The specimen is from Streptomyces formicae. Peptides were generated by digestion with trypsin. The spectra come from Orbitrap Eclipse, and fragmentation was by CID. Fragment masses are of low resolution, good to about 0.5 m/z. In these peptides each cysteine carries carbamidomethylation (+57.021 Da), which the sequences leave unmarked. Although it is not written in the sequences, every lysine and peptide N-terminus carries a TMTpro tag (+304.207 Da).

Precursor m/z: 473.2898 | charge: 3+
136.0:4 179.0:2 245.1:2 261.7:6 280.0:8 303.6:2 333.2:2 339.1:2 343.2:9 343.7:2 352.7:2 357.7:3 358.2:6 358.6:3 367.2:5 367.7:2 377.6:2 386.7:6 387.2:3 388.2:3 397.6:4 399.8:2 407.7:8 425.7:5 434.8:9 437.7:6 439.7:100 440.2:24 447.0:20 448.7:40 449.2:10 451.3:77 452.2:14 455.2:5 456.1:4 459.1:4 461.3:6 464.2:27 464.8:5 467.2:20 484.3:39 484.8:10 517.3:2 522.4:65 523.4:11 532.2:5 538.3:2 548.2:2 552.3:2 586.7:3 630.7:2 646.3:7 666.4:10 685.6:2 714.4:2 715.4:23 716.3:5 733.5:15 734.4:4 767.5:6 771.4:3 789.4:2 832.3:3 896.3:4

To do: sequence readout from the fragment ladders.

The precursor ion at m/z 473.2898 carries charge 3+, so its neutral mass is 1416.848 Da.

Series: y; read from: C-terminus; start: water plus a proton (19.018):
y1 451.3: +432.3 = K(+304.21)
y2 522.4: +71.1 = A
y3 685.6: +163.2 = Y
Whole peptide (MH+) minus the last y ion: 732.3 = an unresolved gap

b ions, from the N-terminus, starting at a proton (1.007):
b2 517.3: +516.3 = a gap that could be D + P, or L/I + V, after taking off the terminal +304.21
b3 646.3: +129.0 = E
b4 733.5: +87.2 = S
Delta mass, final b ion to full peptide (MH+ minus water): 666.3 = an unresolved gap

Combined: [gap 516.3]ESYAK. These steps give only the mass of each gap.

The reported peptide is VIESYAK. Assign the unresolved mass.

(+304.21)-VI accounts for the 516.3 gap (calc. 516.360).
Peptide mass: 1416.847 Da (calculated).

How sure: confident
Fragment matches: y1 at 451.3; y2 at 522.4; y3 at 685.6; y3(2+) at 343.2; y4(2+) at 386.7; b2 at 517.3; b3 at 646.3; b4 at 733.5; b4(2+) at 367.2; b5(2+) at 448.7; b6(2+) at 484.3; b4-18 at 715.4; b5-18(2+) at 439.7; precursor-18(3+) at 467.2; Imm-Y at 136.0; y1 isotope at 452.2; y2 isotope at 523.4; b4-18 isotope at 716.3; b4 isotope at 734.4